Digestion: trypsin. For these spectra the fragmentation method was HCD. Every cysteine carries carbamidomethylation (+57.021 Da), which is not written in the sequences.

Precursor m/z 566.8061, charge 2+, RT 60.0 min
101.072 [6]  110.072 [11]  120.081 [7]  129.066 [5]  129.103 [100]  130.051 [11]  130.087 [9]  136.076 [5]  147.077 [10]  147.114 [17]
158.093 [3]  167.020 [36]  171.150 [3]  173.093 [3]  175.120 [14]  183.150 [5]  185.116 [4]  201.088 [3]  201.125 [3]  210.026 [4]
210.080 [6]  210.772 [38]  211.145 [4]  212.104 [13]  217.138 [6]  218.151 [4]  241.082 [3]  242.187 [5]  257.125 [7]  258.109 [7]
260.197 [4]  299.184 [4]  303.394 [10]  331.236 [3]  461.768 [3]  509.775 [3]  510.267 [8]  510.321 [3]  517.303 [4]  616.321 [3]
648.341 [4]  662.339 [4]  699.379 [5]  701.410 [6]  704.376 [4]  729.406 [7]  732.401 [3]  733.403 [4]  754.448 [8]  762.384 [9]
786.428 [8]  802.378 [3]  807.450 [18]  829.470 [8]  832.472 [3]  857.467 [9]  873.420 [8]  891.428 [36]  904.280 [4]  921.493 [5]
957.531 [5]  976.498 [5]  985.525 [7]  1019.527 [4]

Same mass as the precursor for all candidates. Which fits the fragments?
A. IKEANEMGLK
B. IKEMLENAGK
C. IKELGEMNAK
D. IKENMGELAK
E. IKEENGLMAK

D - IKENMGELAK. Tally of matched b and y ions: 8 for A, 6 for B, 7 for C, 12 for D and 7 for E.

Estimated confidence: secure, 99%
Ions assigned: y1-H2O 129.103 | y1-NH3 130.087 | y1 147.114 | y2-NH3 201.125 | y2 218.151 | b2 242.187 | y3 331.236 | y9++ 510.267 | y5 517.303 | b5 616.321 | y6 648.341 | y7 762.384 | b7 802.378 | y8-H2O 873.420 | y8 891.428 | y9 1019.527